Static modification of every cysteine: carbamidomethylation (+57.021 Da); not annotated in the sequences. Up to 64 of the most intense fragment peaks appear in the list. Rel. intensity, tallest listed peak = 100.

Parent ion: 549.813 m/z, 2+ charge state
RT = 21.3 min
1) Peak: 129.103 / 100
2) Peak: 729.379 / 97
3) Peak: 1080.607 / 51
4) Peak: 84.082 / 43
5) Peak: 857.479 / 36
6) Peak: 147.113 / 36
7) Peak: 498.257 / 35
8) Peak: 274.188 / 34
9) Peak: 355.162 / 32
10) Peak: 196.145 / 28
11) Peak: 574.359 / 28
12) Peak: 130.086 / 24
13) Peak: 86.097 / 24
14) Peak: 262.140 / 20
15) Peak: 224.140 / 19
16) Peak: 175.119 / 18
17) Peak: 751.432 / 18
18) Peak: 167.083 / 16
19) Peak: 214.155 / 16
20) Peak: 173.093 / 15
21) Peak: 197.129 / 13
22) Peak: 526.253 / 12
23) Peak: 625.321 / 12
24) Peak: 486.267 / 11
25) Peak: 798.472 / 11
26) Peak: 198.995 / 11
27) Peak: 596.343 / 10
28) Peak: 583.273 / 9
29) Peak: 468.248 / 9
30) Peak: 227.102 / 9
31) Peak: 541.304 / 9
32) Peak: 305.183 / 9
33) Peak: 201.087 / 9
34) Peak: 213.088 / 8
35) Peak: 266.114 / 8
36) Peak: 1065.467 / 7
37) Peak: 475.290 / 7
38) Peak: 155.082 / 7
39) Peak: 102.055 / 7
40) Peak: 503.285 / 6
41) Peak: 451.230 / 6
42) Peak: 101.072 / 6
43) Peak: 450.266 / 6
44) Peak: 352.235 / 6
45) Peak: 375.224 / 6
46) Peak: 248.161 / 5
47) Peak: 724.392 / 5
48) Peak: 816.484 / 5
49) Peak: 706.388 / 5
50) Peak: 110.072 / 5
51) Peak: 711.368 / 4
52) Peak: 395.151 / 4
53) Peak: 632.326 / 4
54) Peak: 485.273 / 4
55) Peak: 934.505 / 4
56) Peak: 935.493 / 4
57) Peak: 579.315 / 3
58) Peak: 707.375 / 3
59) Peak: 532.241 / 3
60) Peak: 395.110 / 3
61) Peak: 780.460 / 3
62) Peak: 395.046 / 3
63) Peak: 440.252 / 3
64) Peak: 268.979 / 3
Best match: QLKPEQIDK, 0.99
Modifications: none
Share of listed intensity explained: 56%
Bond coverage: 7 of 8
Protein match: Flagellar motor switch protein FliG (FUT82_13045, A0A0B7GRG0)
Neutral mass: 1097.611 Da
Order not shown by the fragments: Q1-L2
Marked peaks: 147.11 (y1), 262.14 (y2), 375.22 (y3), 503.29 (y4), 632.33 (y5), 729.38 (y6), 857.48 (y7), 596.34 (b5), 129.10 (y1-H2O), 130.09 (y1-NH3), 485.27 (y4-H2O), 711.37 (y6-H2O), 224.14 (b2-H2O), 352.24 (b3-H2O), 579.32 (b5-NH3), 706.39 (b6-H2O), 707.38 (b6-NH3), 934.51 (b8-H2O), 935.49 (b8-NH3), 468.25 (b8-NH3++), 101.07 (a1), 214.16 (a2), 541.30 (parent-NH3++), 355.16 (int PEQ), 583.27 (int PEQID), 84.08 (K-NH3 immonium), 86.10 (L/I immonium), 102.06 (E immonium)

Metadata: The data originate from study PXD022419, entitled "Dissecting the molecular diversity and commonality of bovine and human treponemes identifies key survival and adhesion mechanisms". Experimental condition: organism: Treponema phagedenis; material: cell pellet. Digestion of the proteins employed trypsin. Recorded on Q Exactive.